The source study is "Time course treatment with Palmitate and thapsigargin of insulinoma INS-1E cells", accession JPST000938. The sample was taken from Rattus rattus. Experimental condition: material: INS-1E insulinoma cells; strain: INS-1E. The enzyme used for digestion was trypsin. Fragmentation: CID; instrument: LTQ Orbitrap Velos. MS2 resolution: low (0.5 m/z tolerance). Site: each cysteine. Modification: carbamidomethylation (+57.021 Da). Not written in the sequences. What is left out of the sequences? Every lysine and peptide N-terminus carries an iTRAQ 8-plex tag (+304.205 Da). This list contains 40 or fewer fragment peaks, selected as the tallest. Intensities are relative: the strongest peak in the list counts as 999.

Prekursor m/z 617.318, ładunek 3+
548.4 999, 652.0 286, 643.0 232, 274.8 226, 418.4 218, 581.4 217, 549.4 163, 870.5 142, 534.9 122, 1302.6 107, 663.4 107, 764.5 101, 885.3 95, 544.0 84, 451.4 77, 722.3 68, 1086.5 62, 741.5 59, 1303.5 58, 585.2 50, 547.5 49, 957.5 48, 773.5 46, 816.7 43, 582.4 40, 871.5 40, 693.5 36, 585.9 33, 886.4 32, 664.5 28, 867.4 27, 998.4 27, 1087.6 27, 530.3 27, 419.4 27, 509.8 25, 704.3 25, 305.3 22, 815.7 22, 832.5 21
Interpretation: LYCESETDPK (0.99)
Chemical formula: C66[13C]14H128N18[15N]2O27S; Calculated mass: 1848.9389 Da; Intensity explained: 84%; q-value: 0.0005; Neutral mass: 1848.932 Da; Order taken from the database: none
Peaks accounted for: {"274.8": "y2^2+", "418.4": "b1", "419.4": "b1 isotope", "451.4": "y1", "534.9": "b6-18^2+", "544.0": "b6^2+", "548.4": "y2", "549.4": "y2 isotope", "581.4": "b2", "582.4": "b2 isotope", "643.0": "b8-18^2+", "652.0": "b8^2+", "663.4": "y3", "664.5": "y3 isotope", "741.5": "b3", "764.5": "y4", "870.5": "b4", "871.5": "b4 isotope", "957.5": "b5", "1086.5": "b6", "1087.6": "b6 isotope", "1302.6": "b8", "1303.5": "b8 isotope"}